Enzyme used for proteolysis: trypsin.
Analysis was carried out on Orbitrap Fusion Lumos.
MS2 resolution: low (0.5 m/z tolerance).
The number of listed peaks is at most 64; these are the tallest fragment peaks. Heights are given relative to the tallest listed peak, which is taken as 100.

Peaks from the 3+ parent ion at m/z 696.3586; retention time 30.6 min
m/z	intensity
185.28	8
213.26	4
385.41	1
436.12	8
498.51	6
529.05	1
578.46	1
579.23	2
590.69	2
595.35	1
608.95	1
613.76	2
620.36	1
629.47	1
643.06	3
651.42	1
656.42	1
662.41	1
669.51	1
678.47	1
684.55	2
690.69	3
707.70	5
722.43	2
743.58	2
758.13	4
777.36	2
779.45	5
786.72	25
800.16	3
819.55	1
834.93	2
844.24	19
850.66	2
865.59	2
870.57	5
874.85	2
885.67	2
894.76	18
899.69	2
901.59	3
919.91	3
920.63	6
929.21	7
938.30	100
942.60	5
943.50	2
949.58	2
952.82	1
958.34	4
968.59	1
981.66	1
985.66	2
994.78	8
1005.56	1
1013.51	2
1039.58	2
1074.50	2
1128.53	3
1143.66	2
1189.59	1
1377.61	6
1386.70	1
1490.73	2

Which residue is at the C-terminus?
Arginine (R).

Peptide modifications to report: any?
The answer is no.

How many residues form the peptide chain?
Residues: 19.

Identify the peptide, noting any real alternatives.
VLSTDGTEEVADTRDLPIR - confident, 99%

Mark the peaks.
498.51 y(4)+; 870.57 y(7)+ +TRD; 436.12 y(7)++; 985.66 y(8)+ +D; 643.06 y(11)++ +EVA; 707.70 y(12)++ +E; 758.13 y(13)++ +T; 844.24 y(15)++ +DG; 894.76 y(16)++ +T; 938.30 y(17)++ +S; 994.78 y(18)++ +L; 213.26 b(2)+ +VL; 834.93 y(15)-H2O++; 885.67 y(16)-H2O++; 929.21 y(17)-H2O++; 185.28 a(2)+; 786.72 y(14)++ or b(15)-H2O++; 690.69 parent-H2O+++